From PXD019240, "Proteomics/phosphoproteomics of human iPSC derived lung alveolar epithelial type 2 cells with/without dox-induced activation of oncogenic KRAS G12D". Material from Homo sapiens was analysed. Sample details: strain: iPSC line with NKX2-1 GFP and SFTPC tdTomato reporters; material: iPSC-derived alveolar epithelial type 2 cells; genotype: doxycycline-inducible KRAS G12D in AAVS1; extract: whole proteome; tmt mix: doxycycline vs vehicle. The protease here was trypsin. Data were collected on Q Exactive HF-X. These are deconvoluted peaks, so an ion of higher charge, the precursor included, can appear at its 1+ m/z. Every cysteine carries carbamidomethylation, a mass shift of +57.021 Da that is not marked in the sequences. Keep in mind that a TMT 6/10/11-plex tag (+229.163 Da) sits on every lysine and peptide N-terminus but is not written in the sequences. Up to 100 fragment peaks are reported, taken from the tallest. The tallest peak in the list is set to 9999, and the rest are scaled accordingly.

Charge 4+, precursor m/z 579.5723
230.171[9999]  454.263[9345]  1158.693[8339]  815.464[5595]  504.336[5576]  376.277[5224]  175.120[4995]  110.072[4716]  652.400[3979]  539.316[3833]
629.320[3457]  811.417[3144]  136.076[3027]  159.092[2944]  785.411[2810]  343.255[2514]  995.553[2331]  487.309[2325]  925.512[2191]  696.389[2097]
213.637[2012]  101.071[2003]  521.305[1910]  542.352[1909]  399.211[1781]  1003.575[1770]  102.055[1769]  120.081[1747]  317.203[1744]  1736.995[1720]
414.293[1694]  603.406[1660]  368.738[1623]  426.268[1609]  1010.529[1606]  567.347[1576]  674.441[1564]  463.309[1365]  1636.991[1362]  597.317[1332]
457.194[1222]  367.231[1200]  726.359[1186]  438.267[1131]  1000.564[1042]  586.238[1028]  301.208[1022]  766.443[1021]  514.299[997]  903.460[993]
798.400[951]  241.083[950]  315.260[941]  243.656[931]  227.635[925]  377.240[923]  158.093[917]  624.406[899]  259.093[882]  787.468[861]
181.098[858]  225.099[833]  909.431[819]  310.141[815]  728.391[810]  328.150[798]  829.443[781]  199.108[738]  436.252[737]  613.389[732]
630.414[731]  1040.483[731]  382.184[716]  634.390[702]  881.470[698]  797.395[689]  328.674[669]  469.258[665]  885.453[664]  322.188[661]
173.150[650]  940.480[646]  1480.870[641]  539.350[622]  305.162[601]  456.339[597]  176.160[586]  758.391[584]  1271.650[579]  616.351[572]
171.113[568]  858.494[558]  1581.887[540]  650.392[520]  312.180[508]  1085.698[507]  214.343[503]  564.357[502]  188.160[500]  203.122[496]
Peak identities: cleaved tag = 230.171 | b5 = 815.464 | y2 = 504.336 | y1 = 376.277 | immonium H = 110.072 | b4 = 652.400 | b3 = 539.316 | immonium Y = 136.076 | b7-H2O = 995.553 | y2-NH3 = 487.309 | immonium Q = 101.071 | b3-H2O = 521.305 | immonium E = 102.055 | y3 = 603.406 | y4 = 674.441 | PTEE internal = 457.194 | b1 = 367.231 | b2 = 438.267 | PTEEE internal = 586.238 | y7-NH3^2 = 514.299 | a4 = 624.406 | a5 = 787.468 | PTE-H2O internal = 310.141 | PTE internal = 328.150 | b4-H2O = 634.390 | b9 = 1271.650
Top hit: HATIYPTEEELQAVQK (confidence 99%)
Modifications: only the fixed ones; Calculated mass: 2314.2575 Da; Error: +1.1 ppm; Matched intensity: 39%; Bond coverage: 10 of 15; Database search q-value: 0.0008; Organism: Homo sapiens; Measured neutral mass: 2314.260 Da